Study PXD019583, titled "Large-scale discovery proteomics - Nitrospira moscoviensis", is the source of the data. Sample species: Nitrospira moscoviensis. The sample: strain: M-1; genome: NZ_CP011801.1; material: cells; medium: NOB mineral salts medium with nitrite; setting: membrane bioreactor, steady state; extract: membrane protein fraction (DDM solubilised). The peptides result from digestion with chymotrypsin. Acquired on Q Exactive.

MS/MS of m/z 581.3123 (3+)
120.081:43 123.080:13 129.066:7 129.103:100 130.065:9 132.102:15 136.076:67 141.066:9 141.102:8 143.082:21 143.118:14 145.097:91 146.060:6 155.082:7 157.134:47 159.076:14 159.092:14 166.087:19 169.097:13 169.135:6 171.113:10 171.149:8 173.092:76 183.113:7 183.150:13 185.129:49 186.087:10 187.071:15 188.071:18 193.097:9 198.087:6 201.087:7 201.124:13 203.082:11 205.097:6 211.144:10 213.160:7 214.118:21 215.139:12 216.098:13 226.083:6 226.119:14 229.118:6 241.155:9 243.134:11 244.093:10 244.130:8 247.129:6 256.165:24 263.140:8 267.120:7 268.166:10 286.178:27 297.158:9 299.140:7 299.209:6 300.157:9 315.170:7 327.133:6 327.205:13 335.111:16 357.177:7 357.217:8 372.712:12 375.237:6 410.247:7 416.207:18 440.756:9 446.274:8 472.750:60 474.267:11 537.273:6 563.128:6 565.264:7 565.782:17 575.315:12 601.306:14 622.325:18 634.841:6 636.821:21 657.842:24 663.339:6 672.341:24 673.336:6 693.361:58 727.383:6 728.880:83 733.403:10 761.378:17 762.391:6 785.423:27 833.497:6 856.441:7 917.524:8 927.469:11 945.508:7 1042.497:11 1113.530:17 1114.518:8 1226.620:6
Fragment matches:
132.102,y1
145.097,a2
155.082,b2-18
173.092,b2
214.118,internal AAA
229.118,y2-18
247.129,y2
256.165,internal AIA
268.166,b3-18
286.178,b3
300.157,internal LAD
327.205,internal AIAA
357.217,b4
372.712,y6(2+)
472.750,y8(2+)
474.267,y4
565.782,y10(2+)
622.325,y11(2+)
634.841,b13(2+)
657.842,y12(2+)
693.361,y13(2+)
727.383,y6-17
728.880,y14(2+)
785.423,y15(2+)
927.469,y8-17
1042.497,y9-17
1113.530,y10-17
1226.620,y11-17
Candidate sequences:
1) TAIAAALADAENRARDL	near certain, 99%
PTMs: none | Theoretical neutral mass: 1740.9119 Da | Bond coverage: 11 of 16 | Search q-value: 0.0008 | Protein: OmpA-like domain-containing protein (NITMOv2_2507, A0A0K2GD97) | Location: 167-183 | Protein's organism: Nitrospira moscoviensis | Cleavage: one end was not made by the enzyme